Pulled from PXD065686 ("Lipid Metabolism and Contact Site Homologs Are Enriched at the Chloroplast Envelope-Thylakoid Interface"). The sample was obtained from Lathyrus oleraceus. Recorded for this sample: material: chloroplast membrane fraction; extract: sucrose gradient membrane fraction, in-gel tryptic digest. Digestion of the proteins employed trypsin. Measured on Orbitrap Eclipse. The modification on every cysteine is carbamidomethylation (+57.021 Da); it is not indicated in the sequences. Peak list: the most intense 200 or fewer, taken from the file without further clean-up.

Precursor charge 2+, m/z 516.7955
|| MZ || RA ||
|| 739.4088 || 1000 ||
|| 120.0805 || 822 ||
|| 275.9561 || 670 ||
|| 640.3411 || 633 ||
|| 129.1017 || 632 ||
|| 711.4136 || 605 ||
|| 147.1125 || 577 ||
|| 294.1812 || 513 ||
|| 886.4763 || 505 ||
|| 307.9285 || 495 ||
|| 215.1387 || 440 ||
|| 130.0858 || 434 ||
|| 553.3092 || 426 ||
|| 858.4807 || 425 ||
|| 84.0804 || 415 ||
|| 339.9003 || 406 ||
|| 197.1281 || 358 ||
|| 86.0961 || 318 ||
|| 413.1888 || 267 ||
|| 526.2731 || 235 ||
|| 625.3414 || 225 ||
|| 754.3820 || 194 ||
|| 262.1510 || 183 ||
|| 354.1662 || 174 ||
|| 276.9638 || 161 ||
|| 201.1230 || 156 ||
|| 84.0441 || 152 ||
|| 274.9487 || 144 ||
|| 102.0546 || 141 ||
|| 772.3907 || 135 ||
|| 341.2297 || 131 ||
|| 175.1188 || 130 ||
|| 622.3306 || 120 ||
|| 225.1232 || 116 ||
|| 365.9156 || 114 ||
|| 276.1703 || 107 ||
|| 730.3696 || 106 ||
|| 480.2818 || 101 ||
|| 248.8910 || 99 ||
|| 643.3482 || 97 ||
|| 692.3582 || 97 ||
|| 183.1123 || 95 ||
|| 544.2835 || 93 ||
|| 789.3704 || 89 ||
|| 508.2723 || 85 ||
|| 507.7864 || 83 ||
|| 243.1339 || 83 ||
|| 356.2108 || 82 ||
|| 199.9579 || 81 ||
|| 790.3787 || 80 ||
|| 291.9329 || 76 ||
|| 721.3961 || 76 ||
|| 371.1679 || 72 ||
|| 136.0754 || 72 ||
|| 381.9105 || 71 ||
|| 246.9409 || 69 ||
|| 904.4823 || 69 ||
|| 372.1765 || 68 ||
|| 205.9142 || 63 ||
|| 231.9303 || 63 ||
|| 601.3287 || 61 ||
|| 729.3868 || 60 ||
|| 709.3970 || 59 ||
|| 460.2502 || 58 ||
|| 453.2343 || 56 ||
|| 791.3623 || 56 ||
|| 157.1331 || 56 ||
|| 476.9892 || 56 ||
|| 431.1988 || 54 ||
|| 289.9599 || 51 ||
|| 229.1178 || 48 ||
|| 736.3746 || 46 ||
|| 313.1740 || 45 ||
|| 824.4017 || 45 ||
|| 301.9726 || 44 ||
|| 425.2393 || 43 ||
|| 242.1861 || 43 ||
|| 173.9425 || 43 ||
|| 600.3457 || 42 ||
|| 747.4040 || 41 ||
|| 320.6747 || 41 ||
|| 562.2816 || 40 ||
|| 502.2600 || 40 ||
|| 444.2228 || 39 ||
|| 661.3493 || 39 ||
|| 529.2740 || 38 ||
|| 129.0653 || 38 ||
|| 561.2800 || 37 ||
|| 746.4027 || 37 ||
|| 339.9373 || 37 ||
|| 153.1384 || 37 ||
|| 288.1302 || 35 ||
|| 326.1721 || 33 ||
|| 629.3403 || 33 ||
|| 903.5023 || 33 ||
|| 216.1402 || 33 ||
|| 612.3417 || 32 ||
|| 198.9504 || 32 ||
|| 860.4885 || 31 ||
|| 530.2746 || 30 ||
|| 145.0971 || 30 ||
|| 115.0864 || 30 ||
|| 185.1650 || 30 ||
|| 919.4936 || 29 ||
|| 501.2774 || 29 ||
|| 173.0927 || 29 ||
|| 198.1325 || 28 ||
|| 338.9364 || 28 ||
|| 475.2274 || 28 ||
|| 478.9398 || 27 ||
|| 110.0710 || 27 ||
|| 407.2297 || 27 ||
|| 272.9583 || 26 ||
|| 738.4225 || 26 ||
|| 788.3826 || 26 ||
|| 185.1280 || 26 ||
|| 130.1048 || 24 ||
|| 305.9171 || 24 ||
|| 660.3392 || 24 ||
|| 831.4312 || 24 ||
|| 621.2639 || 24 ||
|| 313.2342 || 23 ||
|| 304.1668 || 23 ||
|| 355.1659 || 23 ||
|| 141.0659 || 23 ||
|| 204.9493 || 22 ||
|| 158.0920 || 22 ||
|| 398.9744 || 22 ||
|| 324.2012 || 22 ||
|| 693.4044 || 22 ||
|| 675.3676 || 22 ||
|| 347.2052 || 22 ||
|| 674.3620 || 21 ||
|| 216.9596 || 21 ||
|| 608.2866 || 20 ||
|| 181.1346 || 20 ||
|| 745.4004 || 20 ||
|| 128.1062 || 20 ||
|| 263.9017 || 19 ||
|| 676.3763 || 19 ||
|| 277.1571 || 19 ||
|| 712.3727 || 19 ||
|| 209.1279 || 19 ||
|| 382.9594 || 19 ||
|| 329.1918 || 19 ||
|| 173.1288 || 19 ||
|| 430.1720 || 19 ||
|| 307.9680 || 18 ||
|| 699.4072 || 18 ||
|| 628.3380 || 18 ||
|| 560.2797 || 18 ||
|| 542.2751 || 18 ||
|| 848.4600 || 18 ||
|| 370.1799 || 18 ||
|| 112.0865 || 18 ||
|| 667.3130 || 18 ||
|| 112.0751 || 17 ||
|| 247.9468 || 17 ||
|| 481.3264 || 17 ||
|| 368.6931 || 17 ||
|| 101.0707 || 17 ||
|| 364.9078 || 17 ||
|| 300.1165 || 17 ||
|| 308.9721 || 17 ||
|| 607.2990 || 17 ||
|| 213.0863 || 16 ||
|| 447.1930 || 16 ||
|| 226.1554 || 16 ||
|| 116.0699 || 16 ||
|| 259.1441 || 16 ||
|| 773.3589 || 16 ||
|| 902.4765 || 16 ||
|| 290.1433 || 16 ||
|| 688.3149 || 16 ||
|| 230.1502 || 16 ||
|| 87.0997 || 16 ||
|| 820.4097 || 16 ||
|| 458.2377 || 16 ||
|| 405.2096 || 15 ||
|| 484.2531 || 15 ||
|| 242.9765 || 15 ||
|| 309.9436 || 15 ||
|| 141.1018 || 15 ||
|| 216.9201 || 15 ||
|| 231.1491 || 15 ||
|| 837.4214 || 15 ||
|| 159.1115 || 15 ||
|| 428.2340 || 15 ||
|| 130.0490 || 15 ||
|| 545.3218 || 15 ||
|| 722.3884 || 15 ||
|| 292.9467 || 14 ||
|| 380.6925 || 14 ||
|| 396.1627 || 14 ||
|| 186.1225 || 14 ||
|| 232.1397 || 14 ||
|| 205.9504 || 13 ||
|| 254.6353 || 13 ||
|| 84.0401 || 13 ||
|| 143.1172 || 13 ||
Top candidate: LARPDSVFK (prob. 99%)
Elemental formula: C47H77N13O13
Calculated mass: 1031.5764 Da
Error: +0.1 ppm
Intensity explained: 47%
Cleavages seen: 7 of 8
Neutral mass: 1031.576 Da
Order not shown by the fragments: P4-D5
What each peak is: b7 739.4088, imm F 120.0805, b6 640.3411, y1-H2O 129.1017, a7 711.4136, y1 147.1125, y2 294.1812, b8 886.4763, y1-NH3 130.0858, b5 553.3092, a8 858.4807, imm K-NH3 84.0804, imm L/I 86.0961, b3 341.2297, b6-H2O 622.3306, y2-H2O 276.1703, y4 480.2818, y6 692.3582, prec-H2O^2 507.7864, b7-H2O 721.3961, y8^2 460.2502, a2 157.1331, b6^2 320.6747, a6 612.3417, y8 919.4936, b2 185.1280, y1-H2O+i 130.1048, y7-NH3 831.4312, a3 313.2342, b3-NH3 324.2012, b5^2 277.1571, y7 848.4600, imm R-NH3 112.0865, int PDS 300.1165, y8-NH3 902.4765, imm L/I+i 87.0997, b7-NH3 722.3884